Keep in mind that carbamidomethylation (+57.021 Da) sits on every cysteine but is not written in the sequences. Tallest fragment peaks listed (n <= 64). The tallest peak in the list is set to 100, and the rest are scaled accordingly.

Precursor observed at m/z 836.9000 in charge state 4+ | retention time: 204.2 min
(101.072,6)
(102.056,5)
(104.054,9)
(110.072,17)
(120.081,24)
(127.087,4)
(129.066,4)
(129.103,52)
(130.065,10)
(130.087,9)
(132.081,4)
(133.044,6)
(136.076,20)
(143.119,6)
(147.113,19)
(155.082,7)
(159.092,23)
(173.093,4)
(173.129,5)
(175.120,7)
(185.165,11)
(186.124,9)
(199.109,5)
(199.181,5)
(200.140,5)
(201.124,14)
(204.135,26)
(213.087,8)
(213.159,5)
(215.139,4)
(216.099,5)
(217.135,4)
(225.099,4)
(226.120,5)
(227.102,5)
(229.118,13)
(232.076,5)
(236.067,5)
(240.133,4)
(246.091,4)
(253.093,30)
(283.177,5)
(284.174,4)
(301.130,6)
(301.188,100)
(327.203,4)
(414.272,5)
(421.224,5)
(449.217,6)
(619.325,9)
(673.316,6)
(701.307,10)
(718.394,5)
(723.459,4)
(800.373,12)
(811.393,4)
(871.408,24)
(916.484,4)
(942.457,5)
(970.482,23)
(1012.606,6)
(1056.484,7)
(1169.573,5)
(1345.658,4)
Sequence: DHPFGFVAVPTKNPDGTMNLMNWECAIPGK selected as M+1 (85%)
PTMs: only the fixed ones | Matched intensity: 70% | Neutral mass: 3343.571 Da (M+1 peak)
Fragment assignments: imm. E at 102.056; imm. M at 104.054; imm. H at 110.072; imm. F at 120.081; internal PG-CO at 127.087; y1-H2O at 129.103; y1-NH3 at 130.087; imm. C(cam) at 133.044; y1 at 147.113; internal PG at 155.082; imm. W at 159.092; y2-H2O at 186.124; internal PT at 199.109; y2 at 204.135; internal PD at 213.087; a2 at 225.099; internal CA at 232.076; internal MN at 246.091; b2 at 253.093; y3-H2O at 283.177; internal NW at 301.130; y3 at 301.188; internal PTK at 327.203; y4 at 414.272; internal PFGF at 449.217; internal PFGFVA at 619.325; b6 at 701.307; b7 at 800.373; b8 at 871.408; y8-H2O at 942.457; b9 at 970.482

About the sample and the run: The sample was obtained from Homo sapiens. Sample conditions: material: peripheral blood mononuclear cells; treatment: untreated control; extract: nuclear proteins; method: Q Exactive LC-MS/MS. The digestion used trypsin. Dissociation method: HCD.